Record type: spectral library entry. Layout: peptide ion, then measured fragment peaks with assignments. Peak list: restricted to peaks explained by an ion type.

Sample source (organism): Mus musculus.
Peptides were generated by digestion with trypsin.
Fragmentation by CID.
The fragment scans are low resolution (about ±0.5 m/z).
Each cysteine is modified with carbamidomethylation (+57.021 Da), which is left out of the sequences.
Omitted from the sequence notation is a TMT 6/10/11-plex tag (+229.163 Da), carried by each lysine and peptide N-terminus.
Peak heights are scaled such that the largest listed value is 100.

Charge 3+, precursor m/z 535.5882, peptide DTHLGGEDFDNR
289.1 (30) = y2
292.2 (15) = b3++
345.2 (15) = b1
348.7 (12) = b4++
377.1 (12) = b5++
404.2 (3) = y3
405.7 (6) = b6++
446.2 (5) = b2
470.2 (12) = b7++
511.7 (18) = y9++
527.7 (18) = b8++
529.6 (32) = p-H2O+++
551.2 (7) = y4
552.2 (2) = y4 isotope
583.2 (26) = b3
584.2 (4) = b3 isotope
601.2 (2) = b9++
630.8 (20) = y11++
658.8 (100) = b10++
666.2 (6) = y5
795.1 (2) = y6
852.4 (9) = y7
909.2 (23) = y8
910.4 (4) = y8 isotope
1022.3 (3) = y9
ID confidence: near certain